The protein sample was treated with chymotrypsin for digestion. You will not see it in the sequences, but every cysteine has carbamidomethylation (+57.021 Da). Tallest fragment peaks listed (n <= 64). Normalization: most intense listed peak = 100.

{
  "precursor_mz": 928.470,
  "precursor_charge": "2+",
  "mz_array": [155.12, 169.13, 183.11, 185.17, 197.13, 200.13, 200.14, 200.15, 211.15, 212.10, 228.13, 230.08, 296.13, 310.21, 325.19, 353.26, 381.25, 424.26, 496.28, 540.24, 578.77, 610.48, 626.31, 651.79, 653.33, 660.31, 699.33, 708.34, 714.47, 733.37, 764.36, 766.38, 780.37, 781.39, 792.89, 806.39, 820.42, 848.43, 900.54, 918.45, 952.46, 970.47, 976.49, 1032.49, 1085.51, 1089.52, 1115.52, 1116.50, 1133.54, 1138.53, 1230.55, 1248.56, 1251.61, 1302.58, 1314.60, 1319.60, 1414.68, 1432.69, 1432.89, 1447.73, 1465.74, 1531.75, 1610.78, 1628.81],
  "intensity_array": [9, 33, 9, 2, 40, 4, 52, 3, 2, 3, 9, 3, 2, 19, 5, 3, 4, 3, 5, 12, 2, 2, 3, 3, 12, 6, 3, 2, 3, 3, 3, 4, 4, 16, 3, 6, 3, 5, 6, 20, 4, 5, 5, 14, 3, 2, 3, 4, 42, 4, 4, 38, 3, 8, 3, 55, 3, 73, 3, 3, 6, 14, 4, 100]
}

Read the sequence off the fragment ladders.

The neutral mass calculated from the precursor m/z 928.470 and charge 2+ is 1854.925 Da.

With water plus a proton (19.018) as the starting point, the y ladder from the C-terminus reads:
y 540.24: +521.22 = an unread stretch
y 653.33: +113.09 = L/I
y 781.39: +128.06 = Q
y 918.45: +137.06 = H
y 1032.49: +114.04 = N
y 1133.54: +101.05 = T
y 1248.56: +115.02 = D
y 1319.60: +71.04 = A
y 1432.69: +113.09 = L/I
y 1531.75: +99.06 = V
y 1628.81: +97.06 = P
MH+ exceeds the last y ion by 227.12, corresponding to a gap (could be A + R, or L/I + N, or Q + V, in either order)

The b series is read from the N-terminus and starts from a proton (1.007):
b2 228.13: +227.12 = a gap (could be A + R, or L/I + N, or Q + V, in either order)
b3 325.19: +97.06 = P
b4 424.26: +99.07 = V

So far the sequence reads <227.12>PVLADTNHQL<521.22>, with masses in place of the unread parts. Mass does not tell L from I, so L stands for either.

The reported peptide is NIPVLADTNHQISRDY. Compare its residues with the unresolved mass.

NI accounts for the 227.12 gap (calc. 227.127).
SRDY accounts for the 521.22 gap (calc. 521.223).
Total: 1854.922 Da calculated, 1854.925 Da from the precursor.

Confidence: 99%
Annotation:
ion	m/z
y4	540.24
y5	653.33
y6	781.39
y7	918.45
y8	1032.49
y9	1133.54
y10	1248.56
y11	1319.60
y11++	660.31
y12	1432.69
y13	1531.75
y13++	766.38
y14	1628.81
b2	228.13
b3	325.19
b4	424.26
y6-NH3	764.36
y9-H2O	1115.52
y9-NH3	1116.50
y10-H2O	1230.55
y11-NH3	1302.58
y11-NH3++	651.79
y12-H2O	1414.68
y12-NH3++	708.34
y14-H2O	1610.78
y14-NH3++	806.39
a2	200.14
int(PV-CO)	169.13
int(PV)	197.13
int(IP)	211.15
int(IPV)	310.21
int(PVLA)	381.25
int(PVLAD)	496.28